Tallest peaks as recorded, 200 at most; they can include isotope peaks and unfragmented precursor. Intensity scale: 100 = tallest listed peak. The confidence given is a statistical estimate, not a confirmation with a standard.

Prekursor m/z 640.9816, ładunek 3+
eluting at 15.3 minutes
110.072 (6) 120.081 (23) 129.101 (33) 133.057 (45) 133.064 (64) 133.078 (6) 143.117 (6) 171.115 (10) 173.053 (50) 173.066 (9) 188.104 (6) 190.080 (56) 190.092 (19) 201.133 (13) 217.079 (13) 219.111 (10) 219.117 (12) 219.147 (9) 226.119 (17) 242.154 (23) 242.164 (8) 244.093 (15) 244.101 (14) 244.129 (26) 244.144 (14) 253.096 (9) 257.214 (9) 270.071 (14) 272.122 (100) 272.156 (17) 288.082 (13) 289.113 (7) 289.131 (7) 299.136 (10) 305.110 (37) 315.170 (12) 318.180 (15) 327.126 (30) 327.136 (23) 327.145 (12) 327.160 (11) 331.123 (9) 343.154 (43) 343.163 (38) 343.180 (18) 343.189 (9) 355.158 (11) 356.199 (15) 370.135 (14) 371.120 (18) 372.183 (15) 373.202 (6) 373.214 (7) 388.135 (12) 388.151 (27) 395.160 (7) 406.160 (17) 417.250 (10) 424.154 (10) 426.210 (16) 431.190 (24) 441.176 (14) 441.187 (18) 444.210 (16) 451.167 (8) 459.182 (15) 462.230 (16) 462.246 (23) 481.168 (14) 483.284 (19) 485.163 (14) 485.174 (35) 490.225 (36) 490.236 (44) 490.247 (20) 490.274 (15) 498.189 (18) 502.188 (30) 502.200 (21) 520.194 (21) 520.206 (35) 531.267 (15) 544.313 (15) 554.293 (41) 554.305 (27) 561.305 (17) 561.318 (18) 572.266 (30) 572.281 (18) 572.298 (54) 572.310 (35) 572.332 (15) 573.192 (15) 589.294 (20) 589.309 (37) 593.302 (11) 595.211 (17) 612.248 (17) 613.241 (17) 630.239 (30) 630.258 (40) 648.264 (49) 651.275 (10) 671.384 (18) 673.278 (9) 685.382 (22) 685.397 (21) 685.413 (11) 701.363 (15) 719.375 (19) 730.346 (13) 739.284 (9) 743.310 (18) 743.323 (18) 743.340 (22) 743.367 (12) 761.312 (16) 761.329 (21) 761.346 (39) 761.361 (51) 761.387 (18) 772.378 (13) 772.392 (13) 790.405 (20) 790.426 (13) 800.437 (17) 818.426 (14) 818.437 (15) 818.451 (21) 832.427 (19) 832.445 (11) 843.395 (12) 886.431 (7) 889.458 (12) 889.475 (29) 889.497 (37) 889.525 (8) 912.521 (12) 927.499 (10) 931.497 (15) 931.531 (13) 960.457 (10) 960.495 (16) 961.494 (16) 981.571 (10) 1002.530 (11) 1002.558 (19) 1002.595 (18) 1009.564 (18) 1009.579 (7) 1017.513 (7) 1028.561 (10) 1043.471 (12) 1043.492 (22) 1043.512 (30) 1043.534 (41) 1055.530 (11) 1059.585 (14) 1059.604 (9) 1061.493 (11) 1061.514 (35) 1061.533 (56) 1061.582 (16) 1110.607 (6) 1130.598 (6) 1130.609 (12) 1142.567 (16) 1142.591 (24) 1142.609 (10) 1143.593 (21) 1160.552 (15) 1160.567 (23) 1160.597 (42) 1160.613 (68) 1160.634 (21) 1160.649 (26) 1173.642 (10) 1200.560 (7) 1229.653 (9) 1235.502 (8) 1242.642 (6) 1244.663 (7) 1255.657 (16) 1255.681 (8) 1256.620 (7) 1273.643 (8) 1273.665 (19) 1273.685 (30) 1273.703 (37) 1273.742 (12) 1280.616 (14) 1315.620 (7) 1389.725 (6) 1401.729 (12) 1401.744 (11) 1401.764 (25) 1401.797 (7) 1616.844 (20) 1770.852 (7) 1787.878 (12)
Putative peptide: GDVAFVKDQTVIQNTDGN
Estimated probability: 0.99
Modified residues: none | Formula: C81H129N23O31 | Matched intensity: 29% | Bonds covered: 14 of 17 | Protein match: Serotransferrin (TF, Q29443) | Protein positions: 554-571 | Neutral mass: 1919.923 Da
Matched peaks:
y_2 190.080
y_3 305.110
y_4 406.160
y_5 520.194
y_6 648.264
y_7 761.346
b_2 173.053
b_3 272.122
b_4 343.163
b_5 490.225
b_6 589.294
b_8 832.427
b_9 960.495
b_10 1061.533
b_10²⁺ 531.267
b_11 1160.597
b_12 1273.685
b_13 1401.764
b_13²⁺ 701.363
b_15 1616.844
y_3-NH3 288.082
y_4-H2O 388.151
y_5-H2O 502.188
y_6-H2O 630.239
y_7-H2O 743.340
y_8-NH3 843.395
y_12-NH3 1315.620
b_10-H2O 1043.512
b_11-H2O 1142.591
b_11-NH3²⁺ 572.281
b_12-H2O 1255.657
b_17-H2O 1770.852
b_17-NH3²⁺ 886.431
a_3 244.129
a_4 315.170
a_6 561.305
internal VAF 318.180
internal VAFV 417.250
internal DQTV 444.210
internal QNTD 459.182
imm F 120.081
b_9 M+1 961.494
b_11-H2O M+1 1143.593

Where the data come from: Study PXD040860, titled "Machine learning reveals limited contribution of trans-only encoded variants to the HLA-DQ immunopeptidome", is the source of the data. Origin (species): Homo sapiens. Sample details: run type: fraction series; strain: IHW09090; material: HLA-homozygous B lymphoblastoid cells; medium: RPMI with 15% fetal bovine serum and sodium pyruvate; extract: HLA-DQ-bound peptides (SPVL3 antibody affinity eluate); fraction: RP-HPLC fraction 19. The peptides were not produced by a protease digestion step. Instrument = TripleTOF 5600.